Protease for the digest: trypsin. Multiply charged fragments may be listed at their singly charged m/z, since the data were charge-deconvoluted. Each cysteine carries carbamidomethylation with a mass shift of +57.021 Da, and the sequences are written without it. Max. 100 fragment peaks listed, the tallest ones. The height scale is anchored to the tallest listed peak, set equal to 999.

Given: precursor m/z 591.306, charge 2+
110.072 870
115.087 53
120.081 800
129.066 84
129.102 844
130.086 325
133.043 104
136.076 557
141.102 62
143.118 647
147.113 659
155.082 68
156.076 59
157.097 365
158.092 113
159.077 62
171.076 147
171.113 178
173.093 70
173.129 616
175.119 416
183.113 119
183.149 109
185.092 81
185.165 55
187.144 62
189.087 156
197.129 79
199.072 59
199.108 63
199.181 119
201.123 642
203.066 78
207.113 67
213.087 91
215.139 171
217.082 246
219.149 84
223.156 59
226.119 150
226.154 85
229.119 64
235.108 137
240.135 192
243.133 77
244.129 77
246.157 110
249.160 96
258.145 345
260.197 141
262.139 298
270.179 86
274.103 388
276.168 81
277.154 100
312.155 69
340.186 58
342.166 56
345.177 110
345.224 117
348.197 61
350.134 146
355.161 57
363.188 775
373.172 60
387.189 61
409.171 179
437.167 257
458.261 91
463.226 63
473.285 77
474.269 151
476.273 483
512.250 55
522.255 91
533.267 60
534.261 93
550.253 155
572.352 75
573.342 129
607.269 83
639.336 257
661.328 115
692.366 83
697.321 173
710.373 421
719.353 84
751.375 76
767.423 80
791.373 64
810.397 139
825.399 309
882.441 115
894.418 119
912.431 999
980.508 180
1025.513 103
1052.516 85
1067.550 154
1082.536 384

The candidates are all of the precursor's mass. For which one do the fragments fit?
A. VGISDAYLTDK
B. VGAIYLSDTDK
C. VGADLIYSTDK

VGISDAYLTDK, option A. In terms of matched b and y ions, the counts are 12 for A, 6 for B and 6 for C.

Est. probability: 99%
Annotated peaks: 129.102 = a2; 130.086 = y1-17; 136.076 = imm Y; 147.113 = y1; 157.097 = b2; 240.135 = int GIS-18; 244.129 = y2-18; 258.145 = int GIS; 262.139 = y2; 270.179 = b3; 274.103 = int SDA; 345.177 = y3-18; 350.134 = int DAY; 363.188 = y3; 373.172 = int GISD; 387.189 = int ISDA; 437.167 = int SDAY; 458.261 = y4-18; 476.273 = y4; 639.336 = y5; 692.366 = y6-18; 710.373 = y6; 825.399 = y7; 894.418 = y8-18; 912.431 = y8; 1025.513 = y9; 1082.536 = y10